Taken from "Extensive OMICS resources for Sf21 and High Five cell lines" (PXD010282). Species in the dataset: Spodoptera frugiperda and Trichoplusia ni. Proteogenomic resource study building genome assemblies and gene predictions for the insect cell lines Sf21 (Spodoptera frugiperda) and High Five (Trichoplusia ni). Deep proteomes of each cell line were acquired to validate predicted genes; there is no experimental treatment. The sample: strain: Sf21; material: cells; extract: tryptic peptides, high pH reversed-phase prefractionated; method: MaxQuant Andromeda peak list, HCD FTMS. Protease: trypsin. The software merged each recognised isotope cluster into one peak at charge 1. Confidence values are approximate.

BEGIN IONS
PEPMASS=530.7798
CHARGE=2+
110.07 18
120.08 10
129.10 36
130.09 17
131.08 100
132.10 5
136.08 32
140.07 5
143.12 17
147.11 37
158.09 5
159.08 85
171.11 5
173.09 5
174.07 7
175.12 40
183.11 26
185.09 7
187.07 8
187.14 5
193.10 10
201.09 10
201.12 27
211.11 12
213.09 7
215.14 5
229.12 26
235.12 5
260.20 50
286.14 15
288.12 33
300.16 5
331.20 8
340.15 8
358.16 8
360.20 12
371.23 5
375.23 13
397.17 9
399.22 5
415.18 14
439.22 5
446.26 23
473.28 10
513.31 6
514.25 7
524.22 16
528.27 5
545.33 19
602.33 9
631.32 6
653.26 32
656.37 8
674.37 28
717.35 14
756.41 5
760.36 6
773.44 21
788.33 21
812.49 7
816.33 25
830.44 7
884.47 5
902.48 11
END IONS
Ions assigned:
* 147.11 = y1 +K
* 260.20 = y2 +I
* 375.23 = y3 +D
* 446.26 = y4 +A
* 545.33 = y5 +V
* 674.37 = y6 +E
* 773.44 = y7 +V
* 902.48 = y8 +E
* 159.08 = b2 +SA
* 288.12 = b3 +E
* 129.10 = y1-18
* 130.09 = y1-17
* 656.37 = y6-18
* 756.41 = y7-17
* 884.47 = y8-18
* 131.08 = a2
* 143.12 = internal-VA-28
* 171.11 = internal-VA
* 173.09 = internal-AE-28
* 187.07 = internal-AD
* 201.09 = internal-AE
* 201.12 = internal-EV-28
* 211.11 = internal-EV-18
* 229.12 = internal-EV
* 300.16 = internal-AEV
* 340.15 = internal-EVE-18
* 358.16 = internal-EVE
* 399.22 = internal-VEVA
* 415.18 = internal-EVAD
What it could be: {"SAEVEVADIK": 0.99}
Modifications: none; Calculated mass: 1059.5448 Da; Precursor error: +0.2 ppm; Explained intensity: 61%; Cleavages seen: 8 of 9; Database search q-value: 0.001; Order taken from the database: S1-A2